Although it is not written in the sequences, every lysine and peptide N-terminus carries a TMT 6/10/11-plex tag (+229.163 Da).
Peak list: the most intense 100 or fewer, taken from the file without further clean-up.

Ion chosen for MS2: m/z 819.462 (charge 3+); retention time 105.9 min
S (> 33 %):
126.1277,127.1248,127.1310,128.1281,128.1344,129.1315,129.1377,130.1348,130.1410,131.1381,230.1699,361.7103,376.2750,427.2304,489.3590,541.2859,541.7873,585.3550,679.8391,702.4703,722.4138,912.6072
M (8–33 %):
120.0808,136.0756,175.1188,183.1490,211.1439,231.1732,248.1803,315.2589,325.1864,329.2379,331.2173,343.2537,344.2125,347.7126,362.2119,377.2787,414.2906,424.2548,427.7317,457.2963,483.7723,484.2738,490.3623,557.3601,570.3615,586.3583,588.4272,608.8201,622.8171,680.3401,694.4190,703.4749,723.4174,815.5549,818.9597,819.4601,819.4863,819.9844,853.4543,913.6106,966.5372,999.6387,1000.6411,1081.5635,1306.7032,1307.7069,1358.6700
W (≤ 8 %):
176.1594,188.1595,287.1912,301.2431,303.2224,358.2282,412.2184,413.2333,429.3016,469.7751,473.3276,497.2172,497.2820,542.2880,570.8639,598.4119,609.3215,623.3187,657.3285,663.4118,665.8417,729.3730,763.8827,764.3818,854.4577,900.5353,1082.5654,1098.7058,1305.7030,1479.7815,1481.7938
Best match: NLQHMIDYNVSPINVLK (high, 99%)
Mods: only the fixed ones | Chemical formula: C105[13C]8H184N26[15N]2O30S | Calculated mass: 2455.3663 Da | Bonds covered: 16 of 16 | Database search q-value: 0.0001 | Protein match: Transcription termination factor, mitochondrial (mTTF, Q9V3F3) | Order not fixed by the main ion series: none
Annotation:
* 541.29 = b7^2+
* 230.17 = intact tag
* 361.71 = b4^2+
* 585.36 = b3
* 376.28 = y1
* 489.36 = y2
* 912.61 = y6
* 702.47 = y4
* 722.41 = b4
* 427.23 = b5^2+
* 127.13 = tag reporter
* 129.14 = tag reporter
* 129.13 = tag reporter
* 128.13 = tag reporter
* 131.14 = tag reporter
* 128.13 = tag reporter
* 130.13 = tag reporter
* 130.14 = tag reporter
* 127.12 = tag reporter
* 541.79 = b7^2+ isotope
* 126.13 = tag reporter
* 679.84 = b9^2+
* 853.45 = b5
* 999.64 = y7
* 362.21 = b4^2+ isotope
* 588.43 = y3
* 913.61 = y6 isotope
* 483.77 = b6^2+
* 1081.56 = b7
* 325.19 = PIN internal
* 680.34 = b9^2+ isotope
* 183.15 = PI-28 internal
* 819.46 = parent^3+
* 586.36 = b3 isotope
* 457.30 = b2
* 815.55 = y5
* 427.73 = b5^2+ isotope
* 723.42 = b4 isotope
* 622.82 = b8^2+
* 703.47 = y4 isotope
* 1000.64 = y7 isotope
* 694.42 = a4
* 966.54 = b6
* 136.08 = Imm-Y
* 344.21 = b1
* 490.36 = y2 isotope
* 484.27 = b6^2+ isotope
* 211.14 = PI internal
* 1358.67 = b9
* 377.28 = y1 isotope
* 557.36 = a3
* 424.25 = PINV internal
* 231.17 = intact tag isotope
* 1082.57 = b7 isotope
* 854.46 = b5 isotope
* 623.32 = b8^2+ isotope
* 729.37 = b10^2+
* 1098.71 = y8
* 412.22 = SPIN internal
* 429.30 = a2
* 542.29 = b7^2+ 2nd isotope
* 763.88 = b11-18^2+
* 497.22 = HMID internal
* 764.38 = b11-18^2+ isotope

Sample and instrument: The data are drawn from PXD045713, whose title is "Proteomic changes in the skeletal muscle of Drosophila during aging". The analysed material came from Drosophila melanogaster. Experimental condition: run type: fraction series; strain: w1118; material: thorax (skeletal muscle), male; mixed conditions: age 1 week and 8 weeks; fraction: 6. Cleaved with trypsin. Setup: Orbitrap Fusion, HCD.